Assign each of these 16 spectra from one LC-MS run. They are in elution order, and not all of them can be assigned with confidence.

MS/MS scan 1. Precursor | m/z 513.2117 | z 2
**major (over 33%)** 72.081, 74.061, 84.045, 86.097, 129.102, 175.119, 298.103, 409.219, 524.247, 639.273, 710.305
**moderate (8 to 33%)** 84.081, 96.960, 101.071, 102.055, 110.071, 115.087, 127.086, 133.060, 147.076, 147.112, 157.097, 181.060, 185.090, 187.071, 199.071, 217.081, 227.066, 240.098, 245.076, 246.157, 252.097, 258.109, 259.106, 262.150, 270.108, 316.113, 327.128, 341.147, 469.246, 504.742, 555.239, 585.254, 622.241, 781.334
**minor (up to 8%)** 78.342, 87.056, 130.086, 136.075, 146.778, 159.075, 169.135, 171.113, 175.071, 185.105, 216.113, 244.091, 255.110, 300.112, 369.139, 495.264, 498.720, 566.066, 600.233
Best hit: EDAAN(deam)N(deam)YAR
Estimated confidence: near certain, 99%
Intensity explained: 48%
Interpreted peaks: 84.045 E-H2O immonium, 102.055 a1, 136.075 Y immonium, 159.075 internal DA-CO, 175.119 y1, 187.071 internal DA, 217.081 a2, 227.066 b2-H2O, 245.076 b2, 246.157 y2, 258.109 internal DAA, 298.103 b3-H2O, 316.113 b3, 369.139 b4-H2O, 409.219 y3, 524.247 y4, 622.241 y5-NH3, 639.273 y5, 710.305 y6, 781.334 y7

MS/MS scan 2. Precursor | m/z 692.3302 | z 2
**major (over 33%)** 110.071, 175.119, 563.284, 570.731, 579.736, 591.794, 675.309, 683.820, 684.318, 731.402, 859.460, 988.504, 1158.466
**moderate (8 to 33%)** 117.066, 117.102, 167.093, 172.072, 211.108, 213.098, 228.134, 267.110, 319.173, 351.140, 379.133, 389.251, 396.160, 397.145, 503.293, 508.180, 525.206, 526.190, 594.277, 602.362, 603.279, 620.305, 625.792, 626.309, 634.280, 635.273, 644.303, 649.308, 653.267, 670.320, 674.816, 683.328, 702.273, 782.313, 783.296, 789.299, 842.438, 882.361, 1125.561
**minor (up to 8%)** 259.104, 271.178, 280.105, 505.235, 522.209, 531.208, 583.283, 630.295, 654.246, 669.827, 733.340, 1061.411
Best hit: (cam)-SNHEQEVNTLR
Estimated confidence: very likely, 90%
Intensity explained: 56%
Interpreted peaks: 110.071 H immonium, 117.066 a1, 175.119 y1, 259.104 b2, 267.110 internal HE, 271.178 y2-NH3, 379.133 b3-NH3, 389.251 y3, 396.160 b3, 503.293 y4, 508.180 b4-NH3, 525.206 b4, 563.284 y9²⁺, 602.362 y5, 620.305 y10²⁺, 653.267 b5, 683.328 precursor-H2O²⁺, 683.820 precursor-NH3²⁺, 684.318 precursor-NH3²⁺ 13C, 731.402 y6, 782.313 b6, 842.438 y7-NH3, 859.460 y7, 988.504 y8, 1125.561 y9

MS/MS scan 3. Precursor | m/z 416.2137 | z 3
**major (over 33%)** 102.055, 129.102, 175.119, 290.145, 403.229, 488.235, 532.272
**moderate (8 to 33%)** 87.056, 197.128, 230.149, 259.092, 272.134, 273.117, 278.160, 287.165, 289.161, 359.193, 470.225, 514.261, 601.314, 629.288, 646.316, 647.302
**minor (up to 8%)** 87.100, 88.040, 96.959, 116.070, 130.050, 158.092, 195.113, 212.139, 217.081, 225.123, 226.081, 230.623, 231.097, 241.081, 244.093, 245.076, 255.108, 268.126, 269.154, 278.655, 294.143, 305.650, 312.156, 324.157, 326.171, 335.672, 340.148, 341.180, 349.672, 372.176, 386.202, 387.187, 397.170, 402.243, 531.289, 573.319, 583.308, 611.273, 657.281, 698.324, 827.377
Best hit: TKEEINELN(deam)R
Estimated confidence: near certain, 98%
Intensity explained: 71%
Interpreted peaks: 87.056 N immonium, 102.055 E immonium, 158.092 y1-NH3, 175.119 y1, 212.139 b2-H2O, 226.081 internal NE-H2O, 230.149 b2, 231.097 internal EE-CO, 241.081 internal EE-H2O, 244.093 internal NE, 259.092 internal EE, 272.134 y2-H2O, 273.117 y2-NH3, 290.145 y2, 341.180 b3-H2O, 349.672 b6-NH3²⁺, 359.193 b3, 372.176 internal EEI, 386.202 y3-NH3, 387.187 internal KEE, 403.229 y3, 470.225 b4-H2O, 488.235 b4, 514.261 y4-H2O, 532.272 y4, 573.319 a5, 583.308 b5-H2O, 601.314 b5, 629.288 y5-NH3, 646.316 y5, 827.377 b7-NH3

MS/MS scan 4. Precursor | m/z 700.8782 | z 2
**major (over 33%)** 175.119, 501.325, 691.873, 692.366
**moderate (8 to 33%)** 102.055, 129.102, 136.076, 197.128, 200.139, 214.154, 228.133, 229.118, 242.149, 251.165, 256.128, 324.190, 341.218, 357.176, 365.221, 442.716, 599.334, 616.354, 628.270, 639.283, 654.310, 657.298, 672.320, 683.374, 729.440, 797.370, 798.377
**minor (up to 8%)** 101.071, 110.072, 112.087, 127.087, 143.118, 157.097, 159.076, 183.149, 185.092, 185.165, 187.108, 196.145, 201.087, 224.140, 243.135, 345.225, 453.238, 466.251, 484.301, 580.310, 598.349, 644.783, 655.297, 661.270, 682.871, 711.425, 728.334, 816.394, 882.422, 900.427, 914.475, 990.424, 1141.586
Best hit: QLVESDIN(deam)GLRR
Estimated confidence: near certain, 99%
Intensity explained: 58%
Interpreted peaks: 101.071 a1, 102.055 E immonium, 112.087 R-NH3 immonium, 175.119 y1, 214.154 a2, 224.140 b2-H2O, 229.118 internal VE, 242.149 b2, 324.190 b3-NH3, 341.218 b3, 365.221 y6²⁺, 453.238 b4-NH3, 466.251 y8²⁺, 484.301 y4-NH3, 501.325 y4, 580.310 y10²⁺, 616.354 y5, 654.310 b6-H2O, 655.297 b6-NH3, 672.320 b6, 691.873 precursor-H2O²⁺, 692.366 precursor-NH3²⁺, 729.440 y6, 882.422 b8-H2O, 900.427 b8, 914.475 y8-NH3, 1141.586 y10-H2O

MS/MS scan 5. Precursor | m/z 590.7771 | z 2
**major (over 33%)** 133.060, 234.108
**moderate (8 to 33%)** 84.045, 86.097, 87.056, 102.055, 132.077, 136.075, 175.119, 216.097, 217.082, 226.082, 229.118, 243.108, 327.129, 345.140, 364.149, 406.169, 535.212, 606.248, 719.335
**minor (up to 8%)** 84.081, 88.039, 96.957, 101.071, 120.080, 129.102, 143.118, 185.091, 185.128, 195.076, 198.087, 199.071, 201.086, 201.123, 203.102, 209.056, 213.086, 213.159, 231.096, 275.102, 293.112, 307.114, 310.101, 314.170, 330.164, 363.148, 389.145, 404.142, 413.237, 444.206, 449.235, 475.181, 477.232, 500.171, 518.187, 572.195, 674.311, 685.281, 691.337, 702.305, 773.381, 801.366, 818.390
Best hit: NQYEALVETN
Estimated confidence: near certain, 99%
Intensity explained: 81% | Specificity: one end was not made by the enzyme
Interpreted peaks: 84.045 E-H2O immonium, 86.097 L/I immonium, 87.056 a1, 101.071 Q immonium, 102.055 E immonium, 133.060 y1, 136.075 Y immonium, 185.128 internal AL, 201.086 internal EA, 201.123 internal VE-CO, 203.102 internal ET-CO, 213.086 internal ET-H2O, 213.159 internal LV, 216.097 y2-H2O, 217.082 y2-NH3, 226.082 b2-NH3, 229.118 internal VE, 231.096 internal ET, 234.108 y2, 243.108 b2, 275.102 internal YE-H2O, 293.112 internal YE, 314.170 internal EAL, 330.164 internal VET, 345.140 y3-H2O, 363.148 y3, 364.149 internal YEA, 389.145 b3-NH3, 406.169 b3, 413.237 internal EALV, 444.206 y4-H2O, 477.232 internal YEAL, 518.187 b4-NH3, 535.212 b4, 606.248 b5, 691.337 a6, 702.305 b6-NH3, 719.335 b6, 801.366 b7-NH3, 818.390 b7

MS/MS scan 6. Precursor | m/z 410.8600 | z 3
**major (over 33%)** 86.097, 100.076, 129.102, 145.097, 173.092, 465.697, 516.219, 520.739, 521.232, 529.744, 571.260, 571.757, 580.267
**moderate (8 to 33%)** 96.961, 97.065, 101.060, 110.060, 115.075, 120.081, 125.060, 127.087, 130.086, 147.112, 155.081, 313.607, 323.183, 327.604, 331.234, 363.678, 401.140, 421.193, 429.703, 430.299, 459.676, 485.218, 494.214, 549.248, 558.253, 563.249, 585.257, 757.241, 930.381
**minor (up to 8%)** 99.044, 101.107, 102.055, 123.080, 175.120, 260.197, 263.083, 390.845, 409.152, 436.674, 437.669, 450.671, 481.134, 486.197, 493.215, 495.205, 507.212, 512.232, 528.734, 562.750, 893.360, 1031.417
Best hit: ATAENEFVALK plus a calcium ion in place of two protons (+37.947 Da), site not determined
Estimated confidence: very likely, 90%
Interpreted peaks: 86.097 L/I immonium, 101.107 K immonium, 102.055 E immonium, 120.081 F immonium, 129.102 y1-H2O, 130.086 y1-NH3, 145.097 a2, 147.112 y1, 155.081 b2-H2O, 173.092 b2, 260.197 y2, 331.234 y3, 363.678 y6-H2O²⁺, 421.193 y7-NH3²⁺, 429.703 y7²⁺, 430.299 y4, 485.218 y8-H2O²⁺, 520.739 y9-H2O²⁺, 521.232 y9-NH3²⁺, 529.744 y9²⁺, 571.260 y10-H2O²⁺, 571.757 y10-NH3²⁺, 580.267 y10²⁺

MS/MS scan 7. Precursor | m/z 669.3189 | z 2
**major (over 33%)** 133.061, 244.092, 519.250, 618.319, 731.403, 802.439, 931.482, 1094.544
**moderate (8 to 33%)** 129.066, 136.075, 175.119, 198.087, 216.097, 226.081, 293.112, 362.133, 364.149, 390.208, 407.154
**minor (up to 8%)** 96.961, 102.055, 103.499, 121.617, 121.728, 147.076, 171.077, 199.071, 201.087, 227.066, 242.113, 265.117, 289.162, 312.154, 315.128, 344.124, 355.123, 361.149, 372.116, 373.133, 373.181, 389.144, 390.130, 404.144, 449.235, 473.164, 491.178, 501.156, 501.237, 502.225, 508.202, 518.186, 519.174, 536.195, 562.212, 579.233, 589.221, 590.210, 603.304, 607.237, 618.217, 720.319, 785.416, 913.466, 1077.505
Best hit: S(fo)QYEALVETNR
Estimated confidence: likely, 75%
Alternatives: (fo)-SQYEALVETNR (long shot, 10%)
Positional isomers that this scan does not fully resolve.
Interpreted peaks (top candidate): 102.055 E immonium, 136.075 Y immonium, 175.119 y1, 201.087 internal EA, 216.097 a2, 226.081 b2-H2O, 227.066 b2-NH3, 244.092 b2, 265.117 internal YE-CO, 289.162 y2, 293.112 internal YE, 364.149 internal YEA, 373.181 y3-NH3, 389.144 b3-H2O, 390.130 b3-NH3, 390.208 y3, 407.154 b3, 501.237 y4-H2O, 502.225 y4-NH3, 508.202 a4, 518.186 b4-H2O, 519.174 b4-NH3, 519.250 y4, 536.195 b4, 589.221 b5-H2O, 590.210 b5-NH3, 607.237 b5, 618.319 y5, 720.319 b6, 731.403 y6, 785.416 y7-NH3, 802.439 y7, 913.466 y8-H2O, 931.482 y8, 1094.544 y9

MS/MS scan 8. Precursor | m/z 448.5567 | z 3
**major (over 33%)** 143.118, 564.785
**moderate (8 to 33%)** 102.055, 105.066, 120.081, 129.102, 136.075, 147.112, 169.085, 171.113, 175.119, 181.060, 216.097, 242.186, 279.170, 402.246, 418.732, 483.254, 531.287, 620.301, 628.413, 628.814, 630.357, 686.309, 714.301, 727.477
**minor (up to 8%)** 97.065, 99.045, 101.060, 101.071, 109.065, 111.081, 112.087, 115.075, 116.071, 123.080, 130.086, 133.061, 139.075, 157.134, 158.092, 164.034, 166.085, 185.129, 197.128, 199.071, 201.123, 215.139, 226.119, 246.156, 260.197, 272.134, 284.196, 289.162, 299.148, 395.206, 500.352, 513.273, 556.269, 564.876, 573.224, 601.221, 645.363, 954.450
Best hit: SQYEALVEINR with a sodium ion in place of a proton (+21.982 Da); the site is not settled
Estimated confidence: very likely, 90%
Interpreted peaks: 101.071 Q immonium, 102.055 E immonium, 112.087 R-NH3 immonium, 136.075 Y immonium, 157.134 internal AL-CO, 158.092 y1-NH3, 175.119 y1, 185.129 internal AL, 199.071 b2-NH3, 216.097 b2, 272.134 y2-NH3, 284.196 internal ALV, 289.162 y2, 402.246 y3, 483.254 y8²⁺, 513.273 y4-H2O, 531.287 y4, 556.269 y9-NH3²⁺, 564.785 y9²⁺, 573.224 a5, 601.221 b5, 620.301 y10-NH3²⁺, 628.814 y10²⁺, 630.357 y5, 686.309 a6, 714.301 b6

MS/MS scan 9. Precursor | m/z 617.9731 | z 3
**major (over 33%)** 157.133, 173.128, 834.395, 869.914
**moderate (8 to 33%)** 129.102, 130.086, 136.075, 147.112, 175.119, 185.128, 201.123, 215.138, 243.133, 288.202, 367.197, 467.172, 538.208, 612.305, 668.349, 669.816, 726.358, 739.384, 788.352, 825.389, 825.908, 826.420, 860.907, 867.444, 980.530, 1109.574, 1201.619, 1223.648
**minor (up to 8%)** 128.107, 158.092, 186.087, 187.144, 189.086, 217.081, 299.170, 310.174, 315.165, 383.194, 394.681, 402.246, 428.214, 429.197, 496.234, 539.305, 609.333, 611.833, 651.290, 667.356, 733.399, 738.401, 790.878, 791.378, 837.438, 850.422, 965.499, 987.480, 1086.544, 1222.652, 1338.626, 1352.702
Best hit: LASELDHVQEVLEGYK with a sodium ion in place of a proton (+21.982 Da); the site is not settled
Estimated confidence: very likely, 90%
Interpreted peaks: 129.102 y1-H2O, 130.086 y1-NH3, 136.075 Y immonium, 147.112 y1, 157.133 a2, 185.128 b2, 189.086 internal SE-CO, 215.138 internal EL-CO, 217.081 internal SE, 243.133 internal EL, 310.174 y2, 367.197 y3, 383.194 b4-H2O, 394.681 b7²⁺, 467.172 internal SELD(na), 496.234 y4, 651.290 b6, 669.816 y11²⁺, 726.358 y12²⁺, 788.352 b7, 790.878 y13²⁺, 791.378 y13²⁺ 13C, 825.389 y14-H2O²⁺, 834.395 y14²⁺, 837.438 y7, 860.907 y15-H2O²⁺, 869.914 y15²⁺, 965.499 y8, 1201.619 y10, 1338.626 y11

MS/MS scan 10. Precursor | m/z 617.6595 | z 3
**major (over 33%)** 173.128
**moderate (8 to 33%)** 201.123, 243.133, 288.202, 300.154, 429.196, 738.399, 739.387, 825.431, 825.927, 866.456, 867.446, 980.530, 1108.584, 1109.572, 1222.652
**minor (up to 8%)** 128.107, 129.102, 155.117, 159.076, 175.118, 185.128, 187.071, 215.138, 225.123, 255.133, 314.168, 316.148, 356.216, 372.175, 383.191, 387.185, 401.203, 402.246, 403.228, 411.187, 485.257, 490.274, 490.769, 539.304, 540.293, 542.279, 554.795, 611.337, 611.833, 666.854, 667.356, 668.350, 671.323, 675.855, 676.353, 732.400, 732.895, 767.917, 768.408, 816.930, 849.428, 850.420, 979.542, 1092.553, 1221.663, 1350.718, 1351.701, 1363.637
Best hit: TVN(deam)ALEIELQAQHN(deam)LR
Estimated confidence: likely, 75%
Alternatives: TVN(deam)ALEIELQAQ(deam)HNLR (long shot, 15%)
Positional isomers that this scan does not fully resolve.
Interpreted peaks (top candidate): 159.076 internal N(deam)A-CO, 173.128 a2, 175.118 y1, 185.128 internal AL, 187.071 internal N(deam)A, 201.123 b2, 215.138 internal LE-CO, 225.123 internal LE-H2O, 243.133 internal LE, 288.202 y2, 300.154 internal N(deam)AL, 316.148 b3, 356.216 internal LEI, 372.175 internal EIE, 387.185 b4, 403.228 y3, 429.196 internal N(deam)ALE, 490.769 y8²⁺, 540.293 y4, 611.833 y10²⁺, 667.356 y11-H2O²⁺, 668.350 y5, 676.353 y11²⁺, 732.895 y12²⁺, 739.387 y6, 768.408 y13²⁺, 816.930 y14-H2O²⁺, 825.927 y14²⁺, 850.420 y7-NH3, 866.456 y15-H2O²⁺, 867.446 y7, 980.530 y8, 1092.553 y9-NH3, 1109.572 y9, 1222.652 y10, 1351.701 y11

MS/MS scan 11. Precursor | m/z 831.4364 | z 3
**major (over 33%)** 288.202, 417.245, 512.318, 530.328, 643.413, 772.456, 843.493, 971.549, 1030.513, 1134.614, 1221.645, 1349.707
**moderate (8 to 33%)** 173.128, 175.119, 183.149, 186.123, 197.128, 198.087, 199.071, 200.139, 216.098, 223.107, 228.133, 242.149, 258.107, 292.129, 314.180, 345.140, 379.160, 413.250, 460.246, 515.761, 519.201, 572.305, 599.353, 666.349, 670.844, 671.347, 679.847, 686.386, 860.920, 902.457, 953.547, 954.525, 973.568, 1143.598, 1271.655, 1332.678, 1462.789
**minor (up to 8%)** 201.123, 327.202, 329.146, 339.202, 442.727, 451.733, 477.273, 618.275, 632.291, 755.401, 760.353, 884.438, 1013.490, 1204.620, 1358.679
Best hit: no reliable match

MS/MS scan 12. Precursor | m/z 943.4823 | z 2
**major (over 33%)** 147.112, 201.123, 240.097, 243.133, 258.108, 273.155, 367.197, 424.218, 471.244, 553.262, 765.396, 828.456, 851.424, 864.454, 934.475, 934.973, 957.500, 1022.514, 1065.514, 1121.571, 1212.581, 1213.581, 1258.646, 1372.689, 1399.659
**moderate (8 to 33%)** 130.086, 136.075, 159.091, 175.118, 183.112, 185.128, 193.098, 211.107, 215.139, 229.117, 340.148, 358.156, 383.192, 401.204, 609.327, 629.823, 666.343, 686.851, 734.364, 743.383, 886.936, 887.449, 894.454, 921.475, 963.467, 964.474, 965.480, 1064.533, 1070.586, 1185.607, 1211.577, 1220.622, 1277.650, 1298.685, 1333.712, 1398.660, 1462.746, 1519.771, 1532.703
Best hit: unidentified

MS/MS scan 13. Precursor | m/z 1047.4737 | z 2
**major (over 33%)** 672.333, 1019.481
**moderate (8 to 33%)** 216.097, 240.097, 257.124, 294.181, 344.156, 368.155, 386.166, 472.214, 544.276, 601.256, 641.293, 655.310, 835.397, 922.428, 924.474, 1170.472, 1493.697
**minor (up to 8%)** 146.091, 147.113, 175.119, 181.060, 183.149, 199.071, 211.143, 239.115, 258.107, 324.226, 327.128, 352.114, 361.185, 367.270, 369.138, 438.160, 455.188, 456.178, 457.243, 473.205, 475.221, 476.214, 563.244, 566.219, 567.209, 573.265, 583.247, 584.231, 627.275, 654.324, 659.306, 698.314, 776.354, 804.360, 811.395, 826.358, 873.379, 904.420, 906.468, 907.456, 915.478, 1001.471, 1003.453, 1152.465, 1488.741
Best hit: SQQQEPLLC(triox)PSYQSYFK
Estimated confidence: very likely, 90%
Intensity explained: 85%
Interpreted peaks: 147.113 y1, 183.149 internal PL-CO, 199.071 b2-NH3, 211.143 internal PL, 216.097 b2, 240.097 internal QE-H2O, 257.124 internal QQ, 258.107 internal QE, 294.181 y2, 324.226 internal PLL, 327.128 b3-NH3, 344.156 b3, 368.155 internal QQE-H2O, 386.166 internal QQE, 455.188 b4-NH3, 457.243 y3, 472.214 b4, 475.221 internal PLLC(triox), 476.214 internal PSYQ, 544.276 y4, 563.244 internal PSYQS, 573.265 a5, 583.247 b5-H2O, 584.231 b5-NH3, 601.256 b5, 654.324 y5-H2O, 655.310 y5-NH3, 659.306 internal PLLC(triox)PS, 672.333 y5, 698.314 b6, 811.395 b7, 835.397 y6, 904.420 y7-H2O, 906.468 b8-H2O, 907.456 b8-NH3, 922.428 y7, 924.474 b8, 1001.471 y8-H2O, 1019.481 y8, 1152.465 y9-H2O, 1170.472 y9, 1493.697 y12

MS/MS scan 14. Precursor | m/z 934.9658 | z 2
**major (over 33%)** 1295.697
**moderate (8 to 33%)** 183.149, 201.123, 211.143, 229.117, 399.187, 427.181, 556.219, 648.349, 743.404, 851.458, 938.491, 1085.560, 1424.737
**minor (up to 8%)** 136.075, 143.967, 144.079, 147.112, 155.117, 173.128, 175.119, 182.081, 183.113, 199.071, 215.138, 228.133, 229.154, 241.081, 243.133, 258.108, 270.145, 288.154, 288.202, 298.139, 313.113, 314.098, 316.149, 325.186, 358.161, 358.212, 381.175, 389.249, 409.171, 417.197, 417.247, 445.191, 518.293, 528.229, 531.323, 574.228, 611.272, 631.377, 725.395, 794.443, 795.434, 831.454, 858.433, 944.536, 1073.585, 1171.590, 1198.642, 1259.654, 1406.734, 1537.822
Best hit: QLEQEN(-nh3)AELEATLLER
Estimated confidence: long shot, 25%
Alternatives: Q(-nh3)LEQENAELEATLLER (long shot, 5%); QLEQ(-nh3)ENAELEATLLER (long shot, 5%)
Positional isomers that this scan does not fully resolve.
Interpreted peaks (top candidate): 175.119 y1, 417.247 y3, 611.272 b5-NH3, 631.377 y5, 831.454 y7, 944.536 y8, 1073.585 y9

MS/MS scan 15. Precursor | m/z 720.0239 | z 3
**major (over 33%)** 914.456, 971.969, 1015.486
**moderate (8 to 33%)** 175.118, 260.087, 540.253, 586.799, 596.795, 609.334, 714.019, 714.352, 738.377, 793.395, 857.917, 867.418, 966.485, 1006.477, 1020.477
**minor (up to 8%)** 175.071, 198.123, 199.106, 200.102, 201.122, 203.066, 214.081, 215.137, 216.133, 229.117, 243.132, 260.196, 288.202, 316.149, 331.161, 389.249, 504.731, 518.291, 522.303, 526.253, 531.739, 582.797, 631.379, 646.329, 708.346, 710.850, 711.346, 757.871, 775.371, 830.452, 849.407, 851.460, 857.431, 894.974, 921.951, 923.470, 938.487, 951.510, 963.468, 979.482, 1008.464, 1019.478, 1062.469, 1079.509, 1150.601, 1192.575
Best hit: KSDLEANVEALVEESSFLR with a sodium ion in place of a proton (+21.982 Da) (unlocalised)
Estimated confidence: very likely, 90%
Interpreted peaks: 175.071 internal SS, 175.118 y1, 198.123 b2-H2O, 199.106 b2-NH3, 201.122 internal DL-CO, 203.066 internal SD, 215.137 internal LE-CO, 216.133 b2, 229.117 internal DL, 243.132 internal LE, 288.202 y2, 316.149 internal SDL, 331.161 b3, 504.731 b9²⁺, 522.303 y4, 531.739 b10-NH3²⁺, 540.253 b10²⁺, 596.795 b11²⁺, 609.334 y5, 646.329 b12²⁺, 710.850 b13²⁺, 711.346 b13²⁺ 13C, 714.019 precursor-H2O³⁺, 714.352 precursor-NH3³⁺, 738.377 y6, 757.871 y13²⁺, 775.371 b14²⁺, 793.395 y14²⁺, 849.407 y7-H2O, 857.431 b8, 857.917 y15²⁺, 867.418 y7, 914.456 y16²⁺, 963.468 y17-NH3²⁺, 966.485 y8, 971.969 y17²⁺, 1006.477 y18-H2O²⁺, 1008.464 b9, 1015.486 y18²⁺, 1062.469 b10-NH3, 1079.509 b10, 1150.601 y10, 1192.575 b11

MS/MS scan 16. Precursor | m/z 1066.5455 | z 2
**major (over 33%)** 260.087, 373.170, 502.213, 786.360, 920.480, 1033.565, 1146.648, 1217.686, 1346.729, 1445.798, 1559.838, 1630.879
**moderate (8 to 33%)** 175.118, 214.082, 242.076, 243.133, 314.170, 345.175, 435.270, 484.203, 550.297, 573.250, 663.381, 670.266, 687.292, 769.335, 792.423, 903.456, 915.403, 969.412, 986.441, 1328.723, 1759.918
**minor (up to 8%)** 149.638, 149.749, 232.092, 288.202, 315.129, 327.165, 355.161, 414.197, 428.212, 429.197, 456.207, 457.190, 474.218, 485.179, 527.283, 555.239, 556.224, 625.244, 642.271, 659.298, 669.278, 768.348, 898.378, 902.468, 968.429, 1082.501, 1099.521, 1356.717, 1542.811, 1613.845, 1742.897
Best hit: SD(cam)LEANVEALIQEIDFLR
Estimated confidence: likely, 65%
Interpreted peaks: 175.118 y1, 232.092 a2, 242.076 b2-H2O, 243.133 internal LE, 260.087 b2, 288.202 y2, 314.170 internal LEA, 315.129 internal EAN, 345.175 a3, 355.161 b3-H2O, 373.170 b3, 414.197 internal EANV, 428.212 internal LEAN, 435.270 y3, 474.218 a4, 484.203 b4-H2O, 502.213 b4, 550.297 y4, 555.239 b5-H2O, 573.250 b5, 659.298 a6, 663.381 y5, 669.278 b6-H2O, 670.266 b6-NH3, 687.292 b6, 768.348 b7-H2O, 769.335 b7-NH3, 786.360 b7, 792.423 y6, 898.378 b8-NH3, 902.468 y7-H2O, 903.456 y7-NH3, 915.403 b8, 920.480 y7, 968.429 b9-H2O, 969.412 b9-NH3, 986.441 b9, 1033.565 y8, 1082.501 b10-NH3, 1099.521 b10, 1146.648 y9, 1217.686 y10, 1328.723 y11-H2O, 1346.729 y11, 1445.798 y12, 1542.811 y13-NH3, 1559.838 y13, 1613.845 y14-NH3, 1630.879 y14, 1742.897 y15-NH3, 1759.918 y15

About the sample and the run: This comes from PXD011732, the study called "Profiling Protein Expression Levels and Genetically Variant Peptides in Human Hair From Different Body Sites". Origin (species): Homo sapiens. Protein digestion was performed with trypsin. Peptides were fragmented with HCD and the spectra were recorded on Q Exactive.